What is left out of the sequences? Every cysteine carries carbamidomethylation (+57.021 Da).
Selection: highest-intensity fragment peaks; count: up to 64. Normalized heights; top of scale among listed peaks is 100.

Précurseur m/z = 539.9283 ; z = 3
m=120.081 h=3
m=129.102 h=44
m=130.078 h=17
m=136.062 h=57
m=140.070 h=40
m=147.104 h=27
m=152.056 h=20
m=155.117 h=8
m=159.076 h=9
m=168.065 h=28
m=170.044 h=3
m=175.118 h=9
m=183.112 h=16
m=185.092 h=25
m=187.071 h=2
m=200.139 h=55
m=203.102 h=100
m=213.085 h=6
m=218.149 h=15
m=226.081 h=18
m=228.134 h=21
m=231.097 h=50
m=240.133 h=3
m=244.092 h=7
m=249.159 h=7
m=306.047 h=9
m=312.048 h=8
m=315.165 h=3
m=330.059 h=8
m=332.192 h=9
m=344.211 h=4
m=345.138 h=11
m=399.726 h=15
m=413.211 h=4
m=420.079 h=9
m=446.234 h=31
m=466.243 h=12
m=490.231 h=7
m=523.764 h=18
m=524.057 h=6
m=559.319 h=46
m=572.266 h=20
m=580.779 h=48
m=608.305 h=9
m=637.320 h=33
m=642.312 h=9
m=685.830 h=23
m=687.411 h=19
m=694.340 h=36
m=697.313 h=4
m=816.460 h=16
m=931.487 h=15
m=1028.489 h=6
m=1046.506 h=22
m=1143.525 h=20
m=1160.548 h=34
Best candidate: TENLNDDEKLNNAK, probability 0.99
Chemical formula: C65H108N20O28
Mass error: -0.7 ppm
Intensity explained: 69%
Bonds covered: 11 of 13
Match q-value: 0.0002
Protein: Plastin-2 (LCP1, P13796)
Species: Homo sapiens
Precursor neutral mass: 1616.763 Da
Identified fragments:
m=120.081 h=3 <unknown>
m=129.102 h=44 <y1-H2O>
m=130.078 h=17 <unknown>
m=136.062 h=57 <unknown>
m=140.070 h=40 <unknown>
m=147.104 h=27 <unknown>
m=152.056 h=20 <unknown>
m=155.117 h=8 <unknown>
m=159.076 h=9 <unknown>
m=168.065 h=28 <unknown>
m=170.044 h=3 <unknown>
m=175.118 h=9 <unknown>
m=183.112 h=16 <unknown>
m=185.092 h=25 <unknown>
m=187.071 h=2 <unknown>
m=200.139 h=55 <y2-H2O>
m=203.102 h=100 <a2>
m=213.085 h=6 <b2-H2O>
m=218.149 h=15 <y2>
m=226.081 h=18 <EN-H2O internal>
m=228.134 h=21 <NL internal>
m=231.097 h=50 <b2>
m=240.133 h=3 <unknown>
m=244.092 h=7 <EN internal>
m=249.159 h=7 <unknown>
m=306.047 h=9 <unknown>
m=312.048 h=8 <unknown>
m=315.165 h=3 <y3-NH3>
m=330.059 h=8 <unknown>
m=332.192 h=9 <y3>
m=344.211 h=4 <y6++>
m=345.138 h=11 <b3>
m=399.726 h=15 <y7-H2O++>
m=413.211 h=4 <LNNA internal>
m=420.079 h=9 <unknown>
m=446.234 h=31 <y4>
m=466.243 h=12 <y8++>
m=490.231 h=7 <unknown>
m=523.764 h=18 <y9++>
m=524.057 h=6 <unknown>
m=559.319 h=46 <y5>
m=572.266 h=20 <b5>
m=580.779 h=48 <y10++>
m=608.305 h=9 <unknown>
m=637.320 h=33 <y11++>
m=642.312 h=9 <unknown>
m=685.830 h=23 <y12-NH3++>
m=687.411 h=19 <y6>
m=694.340 h=36 <y12++>
m=697.313 h=4 <unknown>
m=816.460 h=16 <y7>
m=931.487 h=15 <y8>
m=1028.489 h=6 <y9-H2O>
m=1046.506 h=22 <y9>
m=1143.525 h=20 <y10-NH3>
m=1160.548 h=34 <y10>

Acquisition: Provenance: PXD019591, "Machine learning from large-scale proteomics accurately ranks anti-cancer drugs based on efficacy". Organism of origin: Homo sapiens. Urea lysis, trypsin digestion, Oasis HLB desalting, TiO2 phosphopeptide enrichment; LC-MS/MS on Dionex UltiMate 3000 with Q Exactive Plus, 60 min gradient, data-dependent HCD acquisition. Conditions of this sample: material: cancer cell line. Enzyme used for proteolysis: trypsin. Acquisition was done on Q Exactive Plus.